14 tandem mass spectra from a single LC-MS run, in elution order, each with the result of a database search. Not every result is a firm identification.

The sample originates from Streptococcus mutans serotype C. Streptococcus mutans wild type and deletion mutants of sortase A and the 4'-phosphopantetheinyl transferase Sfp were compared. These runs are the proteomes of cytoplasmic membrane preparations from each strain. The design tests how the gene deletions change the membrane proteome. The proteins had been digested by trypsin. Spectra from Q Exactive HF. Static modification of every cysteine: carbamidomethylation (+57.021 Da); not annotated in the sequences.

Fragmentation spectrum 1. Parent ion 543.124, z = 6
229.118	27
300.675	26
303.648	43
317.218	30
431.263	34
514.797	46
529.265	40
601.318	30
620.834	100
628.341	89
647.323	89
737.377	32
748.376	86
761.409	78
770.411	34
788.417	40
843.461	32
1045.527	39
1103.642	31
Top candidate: ASDRVVVNMGAAHKN[Deamidated]QAYRPLLLTTDNGIK
Match probability: 30%
Other candidates: ASDRVVVN[Deamidated]MGAAHKNQAYRPLLLTTDNGIK (prob. 15%); ASDRVVVNMGAAHKNQAYRPLLLTTDNGIK selected as M+1 (prob. 10%); ASDRVVVNMGAAHKNQ[Deamidated]AYRPLLLTTDNGIK (prob. 5%)
The 1 Da shift has two readings: isotope or deamidation.
Precursor neutral mass: 3252.700 Da
Ion assignments for the first candidate: {"y3": 317.218, "y4": 431.263, "y6": 647.323, "y7": 748.376, "y21^3+": 761.409, "b5": 529.265, "b6": 628.341, "y8-H2O": 843.461}

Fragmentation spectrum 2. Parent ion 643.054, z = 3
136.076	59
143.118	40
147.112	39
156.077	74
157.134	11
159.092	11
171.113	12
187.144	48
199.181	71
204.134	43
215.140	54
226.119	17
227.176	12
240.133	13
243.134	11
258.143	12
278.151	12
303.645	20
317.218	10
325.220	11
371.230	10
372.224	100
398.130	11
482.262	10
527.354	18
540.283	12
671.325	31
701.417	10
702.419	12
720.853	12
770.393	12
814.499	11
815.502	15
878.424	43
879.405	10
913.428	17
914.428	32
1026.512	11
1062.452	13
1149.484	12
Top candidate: ELKEIKQEIISSPLIGK selected as M+2
Match probability: 99%
Other candidates: -
Modifications: none
Precursor neutral mass: 1926.140 Da (M+2 peak)
Ion assignments: {"y1": 147.112, "y2": 204.134, "y3": 317.218, "y5": 527.354, "y7": 701.417, "y8": 814.499, "b2": 243.134, "b3": 371.230, "b4-H2O": 482.262, "a2": 215.140, "y7 M+1": 702.419, "y8 M+1": 815.502}

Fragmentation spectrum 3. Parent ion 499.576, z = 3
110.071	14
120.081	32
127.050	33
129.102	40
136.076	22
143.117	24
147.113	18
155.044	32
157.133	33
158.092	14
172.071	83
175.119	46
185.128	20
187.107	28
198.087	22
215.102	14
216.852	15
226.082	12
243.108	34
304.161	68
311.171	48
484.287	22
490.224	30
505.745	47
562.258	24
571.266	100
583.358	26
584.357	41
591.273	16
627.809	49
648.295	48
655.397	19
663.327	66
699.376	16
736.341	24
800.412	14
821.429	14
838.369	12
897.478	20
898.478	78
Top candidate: no peptide assigned
Precursor neutral mass: 1495.706 Da

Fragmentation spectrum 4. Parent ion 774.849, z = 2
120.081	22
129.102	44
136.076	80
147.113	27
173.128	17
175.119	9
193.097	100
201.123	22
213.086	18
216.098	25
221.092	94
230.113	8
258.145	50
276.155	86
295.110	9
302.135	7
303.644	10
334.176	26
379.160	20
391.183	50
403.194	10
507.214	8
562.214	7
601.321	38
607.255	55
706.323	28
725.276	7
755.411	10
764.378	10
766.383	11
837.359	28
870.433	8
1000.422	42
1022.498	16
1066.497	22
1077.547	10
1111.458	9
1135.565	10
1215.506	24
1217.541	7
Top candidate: GYLSQYMVTDN[Deamidated]EK
Match probability: 99%
Other candidates: -
Modifications: deamidation on N11
Precursor neutral mass: 1547.683 Da
Ion assignments: {"y1": 147.113, "y2": 276.155, "y3": 391.183, "y5": 607.255, "y6": 706.323, "y7": 837.359, "y8": 1000.422, "y10": 1215.506, "b2": 221.092, "b3": 334.176, "y1-H2O": 129.102, "y2-H2O": 258.145, "y9-NH3": 1111.458, "b4-H2O": 403.194, "a2": 193.097, "int(LS-CO)": 173.128, "int(LS)": 201.123, "int(SQ)": 216.098, "int(YM)": 295.110, "int(SQY)": 379.160, "imm Y": 136.076}

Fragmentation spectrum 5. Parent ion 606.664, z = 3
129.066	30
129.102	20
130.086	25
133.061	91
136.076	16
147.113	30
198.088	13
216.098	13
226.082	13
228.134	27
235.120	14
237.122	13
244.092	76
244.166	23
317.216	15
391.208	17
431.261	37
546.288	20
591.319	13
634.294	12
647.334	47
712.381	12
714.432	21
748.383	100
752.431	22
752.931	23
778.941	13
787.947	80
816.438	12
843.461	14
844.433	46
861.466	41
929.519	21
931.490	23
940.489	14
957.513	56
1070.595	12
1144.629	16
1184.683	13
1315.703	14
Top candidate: N[Deamidated]QAYRPLLLTTDNGIK
Match probability: 65%
Other candidates: NQ[Deamidated]AYRPLLLTTDNGIK (prob. 30%)
These differ only in where the modification sits.
Precursor neutral mass: 1816.970 Da
Ion assignments for the first candidate: {"y1": 147.113, "y3": 317.216, "y4": 431.261, "y5": 546.288, "y6": 647.334, "y7": 748.383, "y8": 861.466, "y11": 1184.683, "y13^2+": 752.431, "y14^2+": 787.947, "b2": 244.092, "b5": 634.294, "b7": 844.433, "b8": 957.513, "b9": 1070.595, "y1-H2O": 129.102, "y1-NH3": 130.086, "y8-H2O": 843.461, "y14-H2O^2+": 778.941, "b2-H2O": 226.082, "b8-NH3": 940.489, "a2": 216.098, "a7": 816.438, "a8": 929.519, "int(AYR)": 391.208, "imm Y": 136.076, "y13^2+ M+1": 752.931}

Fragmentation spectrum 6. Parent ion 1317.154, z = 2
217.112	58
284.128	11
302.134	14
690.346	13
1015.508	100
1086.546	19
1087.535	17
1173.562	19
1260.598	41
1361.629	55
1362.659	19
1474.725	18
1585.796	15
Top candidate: AETISTADQLQLTSSAPLDQQTDAK selected as M+1
Match probability: 90%
Other candidates: -
Modifications: none
Precursor neutral mass: 2632.293 Da (M+1 peak)
Ion assignments: {"y6": 690.346, "y9": 1015.508, "y10": 1086.546, "y11": 1173.562, "y12": 1260.598, "y13": 1361.629, "y14": 1474.725, "b3": 302.134, "y15-NH3": 1585.796, "b3-H2O": 284.128}

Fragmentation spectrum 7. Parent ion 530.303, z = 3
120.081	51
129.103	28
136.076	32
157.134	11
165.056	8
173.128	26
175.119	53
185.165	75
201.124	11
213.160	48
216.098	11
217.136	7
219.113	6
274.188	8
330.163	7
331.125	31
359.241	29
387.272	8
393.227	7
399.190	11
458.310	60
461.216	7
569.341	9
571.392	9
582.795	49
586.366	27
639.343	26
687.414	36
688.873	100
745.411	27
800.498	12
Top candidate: VLVIPTDEELVIAR with a sodium ion in place of a proton (+21.982 Da); the site is not settled
Match probability: 90%
Other candidates: -
Precursor neutral mass: 1587.887 Da
Ion assignments: {"y1": 175.119, "y3": 359.241, "y4": 458.310, "y5": 571.392, "y10^2+": 582.795, "y11^2+": 639.343, "y12^2+": 688.873, "y13^2+": 745.411, "b2": 213.160, "a2": 185.165}

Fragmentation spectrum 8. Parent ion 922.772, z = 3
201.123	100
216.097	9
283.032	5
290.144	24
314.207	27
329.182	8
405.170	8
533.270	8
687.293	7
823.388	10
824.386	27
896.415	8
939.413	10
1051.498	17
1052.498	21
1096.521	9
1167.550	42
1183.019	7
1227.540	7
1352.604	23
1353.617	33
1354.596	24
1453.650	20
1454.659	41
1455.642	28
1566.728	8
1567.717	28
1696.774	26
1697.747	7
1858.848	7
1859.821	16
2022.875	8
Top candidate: TVLAGSTNYYELTWDLDQYKN[Deamidated]DR
Match probability: 99%
Other candidates: -
Modifications: deamidation on N21
Precursor neutral mass: 2765.294 Da
Ion assignments: {"y2": 290.144, "y3": 405.170, "y4": 533.270, "y6": 824.386, "y7": 939.413, "y8": 1052.498, "y10": 1353.617, "y11": 1454.659, "y12": 1567.717, "y13": 1696.774, "y14": 1859.821, "y15": 2022.875, "b2": 201.123, "b3": 314.207, "y19-NH3^2+": 1183.019, "b15-NH3": 1697.747, "int(TN)": 216.097, "int(LAGS)": 329.182}

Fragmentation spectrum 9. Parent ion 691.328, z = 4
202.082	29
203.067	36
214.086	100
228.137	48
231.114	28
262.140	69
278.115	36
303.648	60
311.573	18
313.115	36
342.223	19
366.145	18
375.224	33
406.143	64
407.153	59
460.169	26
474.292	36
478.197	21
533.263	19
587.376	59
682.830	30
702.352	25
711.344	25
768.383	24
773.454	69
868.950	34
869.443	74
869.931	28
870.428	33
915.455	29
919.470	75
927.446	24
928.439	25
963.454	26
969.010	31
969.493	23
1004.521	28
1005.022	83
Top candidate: DSQEFM[Oxidation]AVTPDRTDLEHWLVLDK selected as M+1
Match probability: 25%
Other candidates: DSQ[Deamidated]EFM[Oxidation]AVTPDRTDLEHWLVLDK (prob. 5%)
Precursor neutral mass: 2761.283 Da (M+1 peak)
Ion assignments for the first candidate: {"y2": 262.140, "y3": 375.224, "y4": 474.292, "y5": 587.376, "y6": 773.454, "y14^2+": 868.950, "y15^2+": 919.470, "y16^2+": 969.010, "y17^2+": 1004.521, "b2": 203.067, "b4": 460.169, "b3-H2O": 313.115, "y17^2+ M+1": 1005.022}

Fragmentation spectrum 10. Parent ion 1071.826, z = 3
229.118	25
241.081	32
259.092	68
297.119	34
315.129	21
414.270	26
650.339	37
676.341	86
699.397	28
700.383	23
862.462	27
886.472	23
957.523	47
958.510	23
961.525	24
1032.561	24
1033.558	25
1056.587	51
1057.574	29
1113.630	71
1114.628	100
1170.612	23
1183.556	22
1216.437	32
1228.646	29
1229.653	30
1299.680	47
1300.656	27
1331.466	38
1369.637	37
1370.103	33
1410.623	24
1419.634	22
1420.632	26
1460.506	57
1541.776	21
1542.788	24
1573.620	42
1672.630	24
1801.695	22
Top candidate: YRNLEPLAVNEIEVIEDSEEQEDTVEE with a sodium ion in place of a proton (+21.982 Da) (unlocalised)
Match probability: 90%
Other candidates: -
Precursor neutral mass: 3212.456 Da
Ion assignments: {"y10": 1216.437, "y11": 1331.466, "y12": 1460.506, "y13": 1573.620, "y14": 1672.630, "y15": 1801.695, "b5": 676.341, "b7": 886.472, "b8": 957.523, "b9": 1056.587, "b10": 1170.612, "b11": 1299.680, "b11^2+": 650.339, "b13": 1541.776, "b24^2+": 1419.634, "y2-H2O": 259.092, "b24-H2O^2+": 1410.623, "int(EV)": 229.118, "b13 M+1": 1542.788}

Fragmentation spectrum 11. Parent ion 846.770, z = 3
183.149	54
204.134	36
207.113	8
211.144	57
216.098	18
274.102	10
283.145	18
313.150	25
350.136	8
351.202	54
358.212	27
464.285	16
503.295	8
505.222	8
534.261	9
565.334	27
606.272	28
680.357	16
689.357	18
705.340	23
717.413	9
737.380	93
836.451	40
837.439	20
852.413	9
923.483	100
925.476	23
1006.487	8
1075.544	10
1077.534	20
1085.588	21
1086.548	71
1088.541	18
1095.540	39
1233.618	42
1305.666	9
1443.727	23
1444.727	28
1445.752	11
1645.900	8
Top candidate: FKQVN[Deamidated]AYATAPLFYSVGDTLFGK
Match probability: 90%
Other candidates: -
Modifications: deamidation on N5
Precursor neutral mass: 2537.288 Da
Ion assignments: {"y2": 204.134, "y3": 351.202, "y4": 464.285, "y5": 565.334, "y6": 680.357, "y7": 737.380, "y8": 836.451, "y9": 923.483, "y10": 1086.548, "y11": 1233.618, "y13": 1443.727, "y17^2+": 925.476, "b4": 503.295, "b6": 689.357, "b7": 852.413, "b10": 1095.540, "b12": 1305.666, "b9-H2O": 1006.487, "b10-H2O": 1077.534, "int(PL-CO)": 183.149, "int(PL)": 211.144, "int(GDT)": 274.102, "int(N[Deamidated]AY)": 350.136, "int(PLF)": 358.212, "y13 M+1": 1444.727}

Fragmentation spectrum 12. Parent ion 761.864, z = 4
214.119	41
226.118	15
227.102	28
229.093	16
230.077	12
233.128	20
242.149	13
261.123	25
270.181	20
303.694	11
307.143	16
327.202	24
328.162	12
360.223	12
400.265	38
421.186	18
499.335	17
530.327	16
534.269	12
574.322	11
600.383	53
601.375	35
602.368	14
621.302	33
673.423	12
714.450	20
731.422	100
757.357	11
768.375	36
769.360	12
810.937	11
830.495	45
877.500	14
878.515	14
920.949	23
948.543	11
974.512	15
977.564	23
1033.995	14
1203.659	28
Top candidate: VNIINGN[Deamidated]GYYNMFKPDGTYLFSINCK selected as M+1
Match probability: 40%
Other candidates: VNIIN[Deamidated]GNGYYNMFKPDGTYLFSINCK selected as M+1 (prob. 40%); VNIINGNGYYN[Deamidated]MFKPDGTYLFSINCK selected as M+1 (prob. 5%)
Precursor neutral mass: 3043.427 Da (M+1 peak)
Ion assignments for the first candidate: {"y2": 307.143, "y3": 421.186, "y4": 534.269, "y5": 621.302, "y6": 768.375, "b2": 214.119, "b3": 327.202, "precursor-NH3^4+": 757.357, "int(GN[Deamidated]G)": 230.077}

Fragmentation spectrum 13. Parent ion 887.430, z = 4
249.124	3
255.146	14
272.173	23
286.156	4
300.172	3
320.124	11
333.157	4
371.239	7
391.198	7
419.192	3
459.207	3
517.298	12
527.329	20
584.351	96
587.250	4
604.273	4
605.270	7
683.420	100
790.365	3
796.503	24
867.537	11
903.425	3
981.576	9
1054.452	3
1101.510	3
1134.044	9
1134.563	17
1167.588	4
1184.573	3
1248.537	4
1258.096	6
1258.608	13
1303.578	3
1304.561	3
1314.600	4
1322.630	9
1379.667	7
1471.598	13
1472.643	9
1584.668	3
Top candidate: GQFGDVWIEFTPNEEGKGFEFENAIVGGVVPR with a sodium ion in place of a proton (+21.982 Da); the site is not settled
Match probability: 40%
Other candidates: -
Precursor neutral mass: 3545.691 Da
Ion assignments: {"y2": 272.173, "y3": 371.239, "y5": 527.329, "y6": 584.351, "y7": 683.420, "y8": 796.503, "y9": 867.537, "y10": 981.576, "y21^2+": 1134.044, "y22^2+": 1184.573, "y23^2+": 1258.096, "y24^2+": 1322.630, "b3": 333.157, "b6": 604.273, "b7": 790.365, "b8": 903.425, "y2-NH3": 255.146, "b6-NH3": 587.250, "int(FT)": 249.124, "int(VW)": 286.156, "int(WI)": 300.172, "int(FGD)": 320.124, "int(FGDV)": 419.192, "y23^2+ M+1": 1258.608}

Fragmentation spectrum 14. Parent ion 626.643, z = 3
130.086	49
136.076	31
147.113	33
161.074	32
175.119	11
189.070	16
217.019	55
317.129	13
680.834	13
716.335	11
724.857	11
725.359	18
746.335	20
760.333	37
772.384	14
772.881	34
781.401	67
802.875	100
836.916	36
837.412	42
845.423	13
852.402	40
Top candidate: GMQLSEVAYQFLGGLVK with a calcium ion in place of two protons (+37.947 Da); the site is not settled
Match probability: 35%
Other candidates: -
Precursor neutral mass: 1876.907 Da
Ion assignments: {"y1": 147.113, "y13^2+": 724.857, "y14^2+": 781.401, "y15^2+": 845.423, "b2": 189.070, "b3": 317.129, "y1-NH3": 130.086, "y14-NH3^2+": 772.881, "y15-NH3^2+": 836.916, "a2": 161.074, "imm Y": 136.076, "y13^2+ M+1": 725.359, "y15-NH3^2+ M+1": 837.412}